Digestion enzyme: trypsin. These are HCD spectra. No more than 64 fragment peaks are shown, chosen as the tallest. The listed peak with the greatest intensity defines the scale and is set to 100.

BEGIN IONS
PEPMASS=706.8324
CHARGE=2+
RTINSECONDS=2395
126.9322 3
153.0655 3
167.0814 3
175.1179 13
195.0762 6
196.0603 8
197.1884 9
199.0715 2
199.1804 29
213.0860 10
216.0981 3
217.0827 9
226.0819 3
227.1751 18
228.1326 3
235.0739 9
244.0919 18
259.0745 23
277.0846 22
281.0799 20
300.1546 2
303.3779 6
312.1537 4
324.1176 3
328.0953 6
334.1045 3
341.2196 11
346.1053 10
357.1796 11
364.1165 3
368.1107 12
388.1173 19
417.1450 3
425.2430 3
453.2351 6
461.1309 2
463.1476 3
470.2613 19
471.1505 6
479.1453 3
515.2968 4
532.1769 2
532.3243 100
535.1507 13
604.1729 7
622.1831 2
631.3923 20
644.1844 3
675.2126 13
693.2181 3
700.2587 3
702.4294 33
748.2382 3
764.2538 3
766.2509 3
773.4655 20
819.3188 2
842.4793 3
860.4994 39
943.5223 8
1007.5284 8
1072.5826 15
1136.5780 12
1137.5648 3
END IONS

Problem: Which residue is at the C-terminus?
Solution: R, that is, arginine.

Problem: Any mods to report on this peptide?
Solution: Yes, list oxidation on M2 and oxidation on M4.

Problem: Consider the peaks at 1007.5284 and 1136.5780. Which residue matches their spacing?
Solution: The gap amounts to 129.0496; the matching residue is glutamate (E) at residue mass 129.0426.

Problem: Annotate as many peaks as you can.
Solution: 175.1179 [y1 +R], 532.3243 [y4 +PFL], 631.3923 [y5 +V], 702.4294 [y6 +A], 773.4655 [y7 +A], 860.4994 [y8 +S], 1007.5284 [y9 +M[+15.9949]], 1136.5780 [y10 +E], 277.0846 [b2 +EM[+15.9949]], 515.2968 [y4-17], 1072.5826 [y10-64], 213.0860 [b2-64], 259.0745 [b2-18], 388.1173 [b3-18], 535.1507 [b4-18], 622.1831 [b5-18], 693.2181 [b6-18], 764.2538 [b7-18], 235.0739 [M[+15.9949]S internal], 346.1053 [EM[+15.9949]S-18 internal], 364.1165 [EM[+15.9949]S internal]

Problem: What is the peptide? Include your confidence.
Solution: EM[+15.9949]EM[+15.9949]SAAVPFLR, 0.99

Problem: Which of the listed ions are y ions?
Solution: y1, y4, y5, y6, y7, y8, y9 and y10.